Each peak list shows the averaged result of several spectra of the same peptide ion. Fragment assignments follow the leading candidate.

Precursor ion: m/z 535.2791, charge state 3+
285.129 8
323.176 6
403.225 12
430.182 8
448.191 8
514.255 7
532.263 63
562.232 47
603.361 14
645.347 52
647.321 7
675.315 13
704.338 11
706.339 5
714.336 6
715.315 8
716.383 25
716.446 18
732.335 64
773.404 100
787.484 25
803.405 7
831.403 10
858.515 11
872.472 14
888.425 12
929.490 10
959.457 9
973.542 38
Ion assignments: 403.225 = y3 +EVR; 532.263 = y4 +E; 645.347 = y5 +I; 323.176 = y5++; 716.383 = y6 +A; 773.404 = y7 +G; 872.472 = y8 +V; 929.490 = y9 +G; 285.129 = b2 +HF; 448.191 = b3 +Y; 562.232 = b4 +N; 675.315 = b5 +L; 732.335 = b6 +G; 831.403 = b7 +V; 888.425 = b8 +G; 959.457 = b9 +A; 514.255 = y4-H2O; 430.182 = b3-H2O; 715.315 = b6-NH3; 706.339 = b13-H2O++; 647.321 = a5; 704.338 = a6; 803.405 = a7
First choice: HFYNLGVGAIEEVR
Assignment confidence: almost certain, 99%
Formula: C73H110N20O21 | Intensity explained: 82% | Bonds covered: 10 of 13

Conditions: Organism(s): Zea mays. Fragment ions were generated by CID.